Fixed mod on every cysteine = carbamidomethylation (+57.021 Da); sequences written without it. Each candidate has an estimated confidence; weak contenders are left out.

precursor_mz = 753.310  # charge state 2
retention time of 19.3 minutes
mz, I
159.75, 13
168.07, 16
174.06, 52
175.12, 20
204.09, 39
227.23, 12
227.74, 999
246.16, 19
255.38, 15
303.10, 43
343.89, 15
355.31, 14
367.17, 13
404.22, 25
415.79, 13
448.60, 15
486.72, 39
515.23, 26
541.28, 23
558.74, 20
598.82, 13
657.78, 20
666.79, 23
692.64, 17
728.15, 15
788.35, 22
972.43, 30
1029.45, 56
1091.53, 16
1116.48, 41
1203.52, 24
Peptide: (+42.01)-MESSGPSSCHSAAR
Confidence in the match: secure, 99%
PTMs: acetylation on the N-terminus
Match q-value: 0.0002
Neutral mass: 1504.605 Da
Peak annotations: 174.06: b1, 175.12: y1, 246.16: y2, 303.10: b2, 367.17: int. HSAA, 404.22: y4, 486.72: y9^2+, 515.23: y10^2+, 541.28: y5, 558.74: y11^2+, 657.78: y13-H2O^2+, 788.35: y7, 972.43: y9, 1029.45: y10, 1116.48: y11, 1203.52: y12

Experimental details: The proteins were cleaved with trypsin. Fragmentation by HCD.